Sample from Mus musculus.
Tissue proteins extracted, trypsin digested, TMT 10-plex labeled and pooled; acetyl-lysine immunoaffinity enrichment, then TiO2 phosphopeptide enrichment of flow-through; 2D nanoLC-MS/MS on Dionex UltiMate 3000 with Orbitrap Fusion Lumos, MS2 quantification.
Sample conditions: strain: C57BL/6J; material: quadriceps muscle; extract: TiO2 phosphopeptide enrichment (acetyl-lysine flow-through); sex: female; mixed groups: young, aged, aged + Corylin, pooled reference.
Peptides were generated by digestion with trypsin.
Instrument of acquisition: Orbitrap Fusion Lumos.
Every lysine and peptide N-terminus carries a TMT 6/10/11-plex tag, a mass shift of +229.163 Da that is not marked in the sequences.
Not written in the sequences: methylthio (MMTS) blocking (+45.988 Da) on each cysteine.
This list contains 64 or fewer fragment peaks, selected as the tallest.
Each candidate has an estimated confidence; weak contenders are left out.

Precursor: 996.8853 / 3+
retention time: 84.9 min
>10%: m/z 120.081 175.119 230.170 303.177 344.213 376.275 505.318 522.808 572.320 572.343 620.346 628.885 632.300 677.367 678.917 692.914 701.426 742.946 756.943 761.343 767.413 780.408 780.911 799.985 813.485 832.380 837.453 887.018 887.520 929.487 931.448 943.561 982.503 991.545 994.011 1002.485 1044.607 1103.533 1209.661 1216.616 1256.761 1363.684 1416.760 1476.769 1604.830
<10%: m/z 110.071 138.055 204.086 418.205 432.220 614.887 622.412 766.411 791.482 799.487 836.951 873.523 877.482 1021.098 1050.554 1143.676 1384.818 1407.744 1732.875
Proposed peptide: NLDKDVLQQLFLTAVAEAEEQR [99%]
Error: +0.2 ppm; Cleavages seen: 18 of 21; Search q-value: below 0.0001; Protein: Zinc-regulated GTPase metalloprotein activator 1 (Zng1, Q8VEH6); Residues: 360-381; Precursor neutral mass: 2987.634 Da; Order not shown by the fragments: L2-D3, K4-D5, A18-E19
Ions assigned:
  175.119 y1
  303.177 y2
  432.220 y3
  632.300 y5
  761.343 y6
  832.380 y7
  931.448 y8
  1002.485 y9
  1103.533 y10
  1216.616 y11
  1363.684 y12
  1476.769 y13
  1604.830 y14
  1732.875 y15
  344.213 b1
  572.320 b3
  1044.607 b5
  522.808 b5(2+)
  1143.676 b6
  572.343 b6(2+)
  1256.761 b7
  628.885 b7(2+)
  1384.818 b8
  692.914 b8(2+)
  756.943 b9(2+)
  813.485 b10(2+)
  887.018 b11(2+)
  943.561 b12(2+)
  1021.098 b14-NH3(2+)
  120.081 imm. F
  230.170 intact tag
  887.520 b11(2+) M+1